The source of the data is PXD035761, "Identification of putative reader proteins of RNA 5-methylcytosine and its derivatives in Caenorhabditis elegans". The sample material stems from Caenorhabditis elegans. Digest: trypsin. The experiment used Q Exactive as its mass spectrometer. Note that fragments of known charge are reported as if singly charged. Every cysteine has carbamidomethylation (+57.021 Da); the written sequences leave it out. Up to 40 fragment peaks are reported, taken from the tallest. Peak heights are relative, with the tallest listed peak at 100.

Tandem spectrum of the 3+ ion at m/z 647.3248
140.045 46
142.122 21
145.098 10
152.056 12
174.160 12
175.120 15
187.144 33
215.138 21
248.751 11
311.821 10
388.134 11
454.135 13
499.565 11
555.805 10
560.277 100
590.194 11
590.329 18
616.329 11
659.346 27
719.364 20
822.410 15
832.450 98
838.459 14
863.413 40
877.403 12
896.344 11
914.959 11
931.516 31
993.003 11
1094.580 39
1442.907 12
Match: LTAEFM[+15.9949]HYVIESQSLR, probability 99%
PTMs: oxidation on M6
Elemental formula: C86H134N22O27S
Calculated monoisotopic mass: 1938.9509 Da
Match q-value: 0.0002
Order not shown by the fragments: L1-T2, A3-M6, S12-L15
Peak identities:
mz,ion
175.120,y1
187.144,a2
215.138,b2
590.329,y5
616.329,y10²⁺
719.364,y6
832.450,y7
863.413,y14²⁺
931.516,y8
1094.580,y9